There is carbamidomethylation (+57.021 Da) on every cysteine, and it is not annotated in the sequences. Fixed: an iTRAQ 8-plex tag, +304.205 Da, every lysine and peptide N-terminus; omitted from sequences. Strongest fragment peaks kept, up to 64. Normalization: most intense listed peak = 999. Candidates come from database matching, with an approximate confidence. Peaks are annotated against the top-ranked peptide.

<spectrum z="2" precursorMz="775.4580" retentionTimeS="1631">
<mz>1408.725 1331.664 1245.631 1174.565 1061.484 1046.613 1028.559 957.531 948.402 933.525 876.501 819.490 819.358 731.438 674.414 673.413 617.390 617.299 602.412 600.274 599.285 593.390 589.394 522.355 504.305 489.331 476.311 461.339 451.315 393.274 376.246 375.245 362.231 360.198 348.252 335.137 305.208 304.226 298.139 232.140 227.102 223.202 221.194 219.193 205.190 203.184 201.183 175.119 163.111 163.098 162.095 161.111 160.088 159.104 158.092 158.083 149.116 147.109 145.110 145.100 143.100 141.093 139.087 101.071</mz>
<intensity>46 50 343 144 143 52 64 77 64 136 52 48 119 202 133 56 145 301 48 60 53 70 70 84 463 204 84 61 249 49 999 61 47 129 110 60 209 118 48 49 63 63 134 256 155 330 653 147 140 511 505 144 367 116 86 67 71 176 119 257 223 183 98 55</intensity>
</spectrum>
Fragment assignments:
451.315: y1
522.355: y2
593.390: y3
819.490: y5
876.501: y6
933.525: y7
1046.613: y8
376.246: b1
504.305: b2
617.390: b3
674.414: b4
731.438: b5
957.531: b7
1028.559: b8
348.252: a1
476.311: a2
589.394: a3
298.139: int. PEA
101.071: imm(Q)
Proposed sequence: AQLGGPEAAK
Match confidence: 0.99
Could also be: none in contention
Formula: C54[13C]14H116N18[15N]2O20 | Matched intensity: 30% | Taxon: Homo sapiens | Order not fixed by the main ion series: P6-E7
Probable second peptide in the scan: AIIESDQEQGR, 2+, precursor 775.41. Ions: y1 175.119, y2 232.140, y3 360.198, b2 489.331, b3 602.412, y5 617.299, y7 819.358, y8 948.402, y9 1061.484, y10 1174.565

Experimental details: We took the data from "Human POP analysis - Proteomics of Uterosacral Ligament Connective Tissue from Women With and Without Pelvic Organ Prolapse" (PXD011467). Sample from Homo sapiens. Sample conditions: material: uterosacral ligament connective tissue. The peptides come from proteins digested with trypsin. What were the spectra measured on? Q Exactive.